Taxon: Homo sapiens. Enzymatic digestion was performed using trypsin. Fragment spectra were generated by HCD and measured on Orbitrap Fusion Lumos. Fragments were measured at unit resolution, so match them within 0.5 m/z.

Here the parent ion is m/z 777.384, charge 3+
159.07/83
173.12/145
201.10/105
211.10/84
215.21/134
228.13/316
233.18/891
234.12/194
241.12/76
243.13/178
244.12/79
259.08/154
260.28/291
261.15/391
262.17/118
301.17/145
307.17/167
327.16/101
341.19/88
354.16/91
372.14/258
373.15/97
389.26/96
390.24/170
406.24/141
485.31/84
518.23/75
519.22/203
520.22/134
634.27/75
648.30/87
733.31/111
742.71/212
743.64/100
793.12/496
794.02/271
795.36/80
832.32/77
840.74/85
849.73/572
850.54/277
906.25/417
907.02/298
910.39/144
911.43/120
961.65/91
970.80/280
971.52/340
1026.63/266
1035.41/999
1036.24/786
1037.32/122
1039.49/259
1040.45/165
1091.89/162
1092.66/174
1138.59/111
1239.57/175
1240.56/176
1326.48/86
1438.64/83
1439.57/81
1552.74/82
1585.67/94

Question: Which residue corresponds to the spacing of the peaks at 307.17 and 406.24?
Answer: Delta = 99.07; match: valine (V) (residue mass 99.07).

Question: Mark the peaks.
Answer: 307.17 is y(2), 406.24 is y(3), 519.22 is y(4), 260.28 is y(4)++, 648.30 is y(5), 795.36 is y(6), 910.39 is y(7), 1039.49 is y(8), 1138.59 is y(9), 1239.57 is y(10), 228.13 is b(2), 341.19 is b(3), 906.25 is b(17)++, 1092.66 is b(20)++, 211.10 is b(2)-NH3, 1040.45 is y(8) 13C

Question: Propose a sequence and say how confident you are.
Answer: VQITGDYASGVTVEDFEIVC(cam)K (prob. 90%)

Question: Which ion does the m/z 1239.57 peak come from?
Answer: The m/z 1239.57 peak is y(10), meaning the last 10 residues (TVEDFEIVCK), charge 1+.

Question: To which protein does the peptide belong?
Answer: AMP deaminase 1 (AMPD1, P23109), residues 118 to 138.

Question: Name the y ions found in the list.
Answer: y2, y3, y4, y5, y6, y7, y8, y9 and y10.